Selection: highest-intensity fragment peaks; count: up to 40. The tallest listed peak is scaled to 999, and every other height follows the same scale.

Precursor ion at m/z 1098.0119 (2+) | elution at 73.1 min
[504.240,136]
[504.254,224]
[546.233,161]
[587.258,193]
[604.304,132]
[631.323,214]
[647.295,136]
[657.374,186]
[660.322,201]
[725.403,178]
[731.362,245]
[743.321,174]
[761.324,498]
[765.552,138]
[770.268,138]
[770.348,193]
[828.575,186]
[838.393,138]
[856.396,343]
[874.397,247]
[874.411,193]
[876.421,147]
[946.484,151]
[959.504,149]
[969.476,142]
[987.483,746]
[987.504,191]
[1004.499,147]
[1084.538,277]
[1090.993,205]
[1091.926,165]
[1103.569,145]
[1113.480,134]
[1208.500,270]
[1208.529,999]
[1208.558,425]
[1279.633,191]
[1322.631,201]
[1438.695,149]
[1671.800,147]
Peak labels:
504.254	y4
1208.558	y10
761.324	b7
874.411	b8 +L
987.504	b9 +L
1084.538	b10 +P
743.321	b7-H2O
856.396	b8-H2O
969.476	b9-H2O
1279.633	b12-H2O
959.504	a9
Sequence: SQDTITDLLPNVC(cam)SFPMEK
ID confidence: moderate, 75%
Neutral mass: 2194.009 Da

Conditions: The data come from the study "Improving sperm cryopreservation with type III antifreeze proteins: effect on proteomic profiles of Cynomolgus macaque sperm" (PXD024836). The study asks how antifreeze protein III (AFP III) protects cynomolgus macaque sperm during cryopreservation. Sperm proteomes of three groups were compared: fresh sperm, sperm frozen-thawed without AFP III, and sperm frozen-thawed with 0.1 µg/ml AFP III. Experimental condition: organism: Macaca fascicularis; material: sperm. Protease: trypsin. The instrument was timsTOF Pro.